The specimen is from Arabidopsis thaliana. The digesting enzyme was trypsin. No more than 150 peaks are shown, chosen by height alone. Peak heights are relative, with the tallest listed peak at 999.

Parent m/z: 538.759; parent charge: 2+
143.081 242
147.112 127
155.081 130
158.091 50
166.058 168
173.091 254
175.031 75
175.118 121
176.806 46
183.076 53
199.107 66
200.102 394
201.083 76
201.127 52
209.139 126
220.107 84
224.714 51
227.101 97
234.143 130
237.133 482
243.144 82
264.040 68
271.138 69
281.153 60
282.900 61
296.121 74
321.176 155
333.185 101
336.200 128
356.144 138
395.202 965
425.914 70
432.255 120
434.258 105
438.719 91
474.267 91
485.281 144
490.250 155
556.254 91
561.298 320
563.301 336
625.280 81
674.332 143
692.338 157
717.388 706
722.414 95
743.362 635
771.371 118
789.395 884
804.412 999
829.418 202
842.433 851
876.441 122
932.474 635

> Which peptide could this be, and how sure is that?
EASPEELSSK
Confidence: 99%

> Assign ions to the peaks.
  147.112 y1
  173.091 a2
  183.076 b2-18
  201.083 b2
  234.143 y2
  321.176 y3
  356.144 int(PEE)
  395.202 y7^2
  434.258 y4
  438.719 y8^2
  563.301 y5
  674.332 y6-18
  692.338 y6
  789.395 y7
  876.441 y8
Another precursor seems to contribute: AAGASGVEVGTR [z=2] - b2 143.081, y1 175.118, b3 200.102, b4 271.138, y3 333.185, y4 432.255, y5 561.298, y7 717.388, y8 804.412, y10 932.474